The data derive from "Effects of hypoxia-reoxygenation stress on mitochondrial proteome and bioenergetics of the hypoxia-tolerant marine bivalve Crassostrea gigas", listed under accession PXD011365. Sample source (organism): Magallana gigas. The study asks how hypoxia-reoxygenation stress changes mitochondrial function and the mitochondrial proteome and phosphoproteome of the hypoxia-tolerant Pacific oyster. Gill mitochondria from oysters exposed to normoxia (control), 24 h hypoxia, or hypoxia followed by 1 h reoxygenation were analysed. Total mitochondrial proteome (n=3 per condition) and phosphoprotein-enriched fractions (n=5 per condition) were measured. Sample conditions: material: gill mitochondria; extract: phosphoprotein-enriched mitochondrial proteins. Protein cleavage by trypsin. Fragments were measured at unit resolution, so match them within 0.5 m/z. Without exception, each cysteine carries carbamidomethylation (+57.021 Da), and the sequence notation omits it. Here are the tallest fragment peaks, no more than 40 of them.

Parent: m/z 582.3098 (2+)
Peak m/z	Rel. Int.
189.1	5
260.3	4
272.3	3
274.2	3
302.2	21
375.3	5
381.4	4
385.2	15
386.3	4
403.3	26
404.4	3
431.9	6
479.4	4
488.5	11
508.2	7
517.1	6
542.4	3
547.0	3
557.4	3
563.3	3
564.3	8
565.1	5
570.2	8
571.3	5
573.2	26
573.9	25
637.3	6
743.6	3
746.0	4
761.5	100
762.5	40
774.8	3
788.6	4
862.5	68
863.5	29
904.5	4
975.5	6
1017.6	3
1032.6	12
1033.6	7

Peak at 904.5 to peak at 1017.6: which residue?
The spacing of 113.1 matches leucine or isoleucine (L/I), whose residue mass is 113.1.

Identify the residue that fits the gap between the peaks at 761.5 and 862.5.
Delta = 101.0; match: threonine (T) (residue mass 101.0).

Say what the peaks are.
189.1: b2 | 260.3: y2 | 274.2: a3 | 302.2: b3 | 375.3: a4 | 381.4: y6^2 | 385.2: b4-H2O | 386.3: b4-H2O 13C | 403.3: b4 | 404.4: b4 13C | 431.9: y7^2 | 479.4: y8-H2O^2 | 488.5: y8^2 | 517.1: y9^2 | 573.2: precursor-H2O^2 | 743.6: y6-H2O | 761.5: y6 | 762.5: y6 13C | 862.5: y7 | 863.5: y7 13C | 904.5: b8 | 975.5: y8 | 1017.6: b9 | 1032.6: y9 | 1033.6: y9 13C

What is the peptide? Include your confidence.
MGITPFQELK
Match confidence: 0.99
Close rivals: none close

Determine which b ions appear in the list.
b2, b3, b4, b8 and b9.

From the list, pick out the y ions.
y2, y6, y7, y8 and y9.

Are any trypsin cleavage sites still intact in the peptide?
Missed sites: 0.

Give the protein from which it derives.
Tumor protein D54 (CGI_10024680, K1R5P2), residues 119 to 128; the same sequence is also encoded elsewhere (other genes: 4).